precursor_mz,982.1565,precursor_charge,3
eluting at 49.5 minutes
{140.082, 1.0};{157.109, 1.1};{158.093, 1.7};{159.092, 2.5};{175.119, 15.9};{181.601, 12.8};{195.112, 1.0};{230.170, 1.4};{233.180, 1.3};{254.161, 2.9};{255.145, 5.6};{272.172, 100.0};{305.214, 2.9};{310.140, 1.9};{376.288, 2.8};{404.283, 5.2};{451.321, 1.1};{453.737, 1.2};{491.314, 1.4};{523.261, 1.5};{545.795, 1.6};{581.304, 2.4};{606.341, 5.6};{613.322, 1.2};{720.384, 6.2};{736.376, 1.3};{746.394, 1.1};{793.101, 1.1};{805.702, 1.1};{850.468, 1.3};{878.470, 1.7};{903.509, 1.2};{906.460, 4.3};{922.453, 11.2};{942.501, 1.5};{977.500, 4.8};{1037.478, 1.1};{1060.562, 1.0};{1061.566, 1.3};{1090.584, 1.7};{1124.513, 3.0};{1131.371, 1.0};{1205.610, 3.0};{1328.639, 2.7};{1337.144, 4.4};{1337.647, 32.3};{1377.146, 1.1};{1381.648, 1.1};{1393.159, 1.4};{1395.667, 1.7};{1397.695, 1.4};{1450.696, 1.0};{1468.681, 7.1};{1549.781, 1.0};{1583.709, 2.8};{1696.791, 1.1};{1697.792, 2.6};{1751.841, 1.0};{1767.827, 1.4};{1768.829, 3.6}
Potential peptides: {"[TMTpro]-VSDNWAIDSSAVSDWNVGRPPDPR": 0.99}
Mods: a TMTpro tag on the N-terminus
Molecular formula: C122[13C]7H195N35[15N]2O42
Calculated mass: 2943.4436 Da
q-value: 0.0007
Measured neutral mass: 2943.448 Da
Order not shown by the fragments: S9-V12, S13-D14, W15-R19, P20-D22
What each peak is: {"157.109": "y_1-H2O+", "158.093": "y_1-NH3+", "159.092": "imm(W)", "175.119": "y_1+", "195.112": "int. PP", "254.161": "y_2-H2O+", "255.145": "y_2-NH3+", "272.172": "y_2+", "305.214": "whole tag", "310.140": "int. PPD", "376.288": "a_1+", "404.283": "b_1+", "491.314": "b_2+", "581.304": "y_5+", "606.341": "b_3+", "720.384": "b_4+", "878.470": "a_5+", "906.460": "b_5+", "977.500": "b_6+", "1090.584": "b_7+", "1205.610": "b_8+", "1328.639": "b_22-NH3++", "1337.144": "b_22++", "1377.146": "b_23-NH3++", "1395.667": "y_12+", "1549.781": "b_12+", "1751.841": "b_14+"}

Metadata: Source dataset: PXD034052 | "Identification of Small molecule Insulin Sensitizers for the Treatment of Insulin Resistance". Organism(s): Mus musculus. Recorded for this sample: multiplex: pooled TMTpro-16plex channels of mixed experimental conditions. enzyme=trypsin. MS/MS on Orbitrap Eclipse, fragmentation by HCD.